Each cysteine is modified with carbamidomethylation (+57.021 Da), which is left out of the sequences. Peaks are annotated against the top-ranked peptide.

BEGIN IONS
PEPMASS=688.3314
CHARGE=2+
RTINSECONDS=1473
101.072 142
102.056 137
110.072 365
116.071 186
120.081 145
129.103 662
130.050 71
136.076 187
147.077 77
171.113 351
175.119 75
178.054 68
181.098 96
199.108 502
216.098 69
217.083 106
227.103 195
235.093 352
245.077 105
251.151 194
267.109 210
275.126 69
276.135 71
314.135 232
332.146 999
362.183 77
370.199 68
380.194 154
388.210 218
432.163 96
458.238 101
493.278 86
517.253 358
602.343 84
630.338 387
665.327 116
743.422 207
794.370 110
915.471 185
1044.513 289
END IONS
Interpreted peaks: 102.06: E immonium, 110.07: H immonium, 171.11: int IG, 181.10: int PT-H2O, 199.11: int PT, 217.08: y2-H2O, 227.10: int EP, 235.09: y2, 245.08: int DE, 251.15: b2, 267.11: int HE, 275.13: int HH, 314.14: y3-H2O, 332.15: y3, 362.18: int HEI-H2O, 370.20: b3-H2O, 380.19: int HEI, 388.21: b3, 458.24: b8(2+), 493.28: int HEII, 517.25: b4, 602.34: a5, 630.34: b5, 743.42: b6, 915.47: b8, 1044.51: b9
What it could be:
1. IHHEIIGDEPTD, probability 0.99
Chemical formula: C59H90N16O22 | Theoretical neutral mass: 1374.6416 Da | Mass error: +4.9 ppm | Specificity: one end was not made by the enzyme

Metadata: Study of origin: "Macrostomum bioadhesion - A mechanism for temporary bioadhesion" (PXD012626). Species of origin: Macrostomum lignano. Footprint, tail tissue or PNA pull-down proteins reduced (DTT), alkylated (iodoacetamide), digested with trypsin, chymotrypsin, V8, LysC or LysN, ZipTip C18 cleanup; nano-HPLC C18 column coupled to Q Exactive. The sample: strain: DV1; material: tail tissue; extract: deglycosylated. Digestion: Lys-N. Run on Q Exactive, fragmented with HCD.